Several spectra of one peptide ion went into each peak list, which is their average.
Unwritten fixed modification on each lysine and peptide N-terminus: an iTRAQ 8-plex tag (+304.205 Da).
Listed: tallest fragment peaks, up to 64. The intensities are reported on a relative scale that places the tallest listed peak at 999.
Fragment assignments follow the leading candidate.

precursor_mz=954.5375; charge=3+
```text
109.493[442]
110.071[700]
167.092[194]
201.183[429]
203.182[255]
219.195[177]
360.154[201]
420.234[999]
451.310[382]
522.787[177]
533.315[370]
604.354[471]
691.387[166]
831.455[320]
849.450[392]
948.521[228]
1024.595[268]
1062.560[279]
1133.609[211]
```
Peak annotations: 451.310 = y1+, 1024.595 = y6+, 420.234 = b1+, 533.315 = b2+, 604.354 = b3+, 691.387 = b4+, 849.450 = b6+, 948.521 = b7+, 1062.560 = b9+, 1133.609 = b10+, 831.455 = b6-H2O+, 360.154 = internal PFD, 110.071 = imm H
Leading candidate: DLASGTVGGAAQLVVGHPFDTIK
Probability correct: 90%
Formula: C114[13C]14H209N33[15N]2O38
Calculated mass: 2860.5908 Da
Intensity explained: 75%
Bonds covered: 10 of 22
Species: Arabidopsis thaliana

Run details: Organism of origin: Arabidopsis thaliana. Peptides were fragmented with HCD.